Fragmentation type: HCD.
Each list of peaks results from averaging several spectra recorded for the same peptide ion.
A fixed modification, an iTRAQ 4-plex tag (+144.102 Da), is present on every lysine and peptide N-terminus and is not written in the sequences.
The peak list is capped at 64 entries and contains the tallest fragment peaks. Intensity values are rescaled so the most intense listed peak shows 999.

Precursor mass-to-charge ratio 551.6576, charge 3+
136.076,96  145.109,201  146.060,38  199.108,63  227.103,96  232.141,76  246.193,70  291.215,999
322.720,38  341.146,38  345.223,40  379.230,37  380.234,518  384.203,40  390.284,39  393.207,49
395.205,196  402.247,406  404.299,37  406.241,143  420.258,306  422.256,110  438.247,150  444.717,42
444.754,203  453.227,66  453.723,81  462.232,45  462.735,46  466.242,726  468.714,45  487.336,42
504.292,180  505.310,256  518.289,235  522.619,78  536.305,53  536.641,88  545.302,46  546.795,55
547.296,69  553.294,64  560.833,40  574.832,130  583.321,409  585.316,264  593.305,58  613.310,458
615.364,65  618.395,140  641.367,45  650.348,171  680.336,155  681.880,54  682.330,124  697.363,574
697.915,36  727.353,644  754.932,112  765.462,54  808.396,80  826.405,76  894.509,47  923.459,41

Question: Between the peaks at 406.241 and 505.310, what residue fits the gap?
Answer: That is a gap of 99.069, so it matches valine (V) (residue mass 99.068).

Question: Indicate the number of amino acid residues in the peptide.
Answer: Number of residues: 10.

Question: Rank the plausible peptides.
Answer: NIKDEFLVDK (99%)

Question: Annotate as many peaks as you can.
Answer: 291.215 [y1] | 406.241 [y2] | 505.310 [y3] | 618.395 [y4] | 765.462 [y5] | 894.509 [y6] | 641.367 [y8++] | 697.915 [y9++] | 322.720 [b3++] | 380.234 [b4++] | 444.754 [b5++] | 518.289 [b6++] | 574.832 [b7++] | 681.880 [b9++] | 615.364 [b8-H2O++] | 145.109 [tag ion]

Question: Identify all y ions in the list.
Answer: y1, y2, y3, y4, y5, y6, y8 and y9.

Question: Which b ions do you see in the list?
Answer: b3, b4, b5, b6, b7 and b9.

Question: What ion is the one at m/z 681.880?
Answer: The ion observed at m/z 681.880 is b9++. It represents the first 9 residues (NIKDEFLVD), charge 2+.